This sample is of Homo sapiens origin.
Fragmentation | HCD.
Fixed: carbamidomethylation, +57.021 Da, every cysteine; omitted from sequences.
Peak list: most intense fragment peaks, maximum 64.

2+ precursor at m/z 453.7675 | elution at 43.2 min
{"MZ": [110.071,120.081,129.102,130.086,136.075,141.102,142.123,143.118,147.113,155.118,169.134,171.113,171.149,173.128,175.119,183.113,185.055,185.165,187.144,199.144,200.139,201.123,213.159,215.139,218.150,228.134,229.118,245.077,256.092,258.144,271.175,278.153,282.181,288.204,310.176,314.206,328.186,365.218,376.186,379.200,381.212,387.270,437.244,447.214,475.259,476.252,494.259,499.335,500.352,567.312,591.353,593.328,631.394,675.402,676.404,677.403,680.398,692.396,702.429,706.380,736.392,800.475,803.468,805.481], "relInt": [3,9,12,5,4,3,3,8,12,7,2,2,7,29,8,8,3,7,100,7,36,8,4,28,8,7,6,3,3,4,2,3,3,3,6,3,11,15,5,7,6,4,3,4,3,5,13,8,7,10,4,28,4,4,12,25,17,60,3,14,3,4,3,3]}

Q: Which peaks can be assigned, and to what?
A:
- 120.081: immonium F
- 129.102: y(1)-H2O
- 130.086: y(1)-NH3
- 147.113: y(1)
- 171.149: int VV-CO
- 185.165: int LV-CO
- 187.144: a(2)
- 199.144: int VV
- 200.139: y(2)-H2O
- 201.123: y(2)-NH3
- 213.159: int LV
- 215.139: b(2)
- 218.150: y(2)
- 229.118: int VE
- 310.176: int VVE-H2O
- 314.206: b(3)
- 328.186: int VVE
- 365.218: y(3)
- 376.186: int VEF
- 476.252: y(4)-H2O
- 494.259: y(4)
- 593.328: y(5)
- 692.396: y(6)
- 805.481: y(7)

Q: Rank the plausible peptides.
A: TLVVEFAK - confident

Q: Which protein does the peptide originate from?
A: RNA-binding region-containing protein 3 (RNPC3, Q96LT9), residues 94 to 101.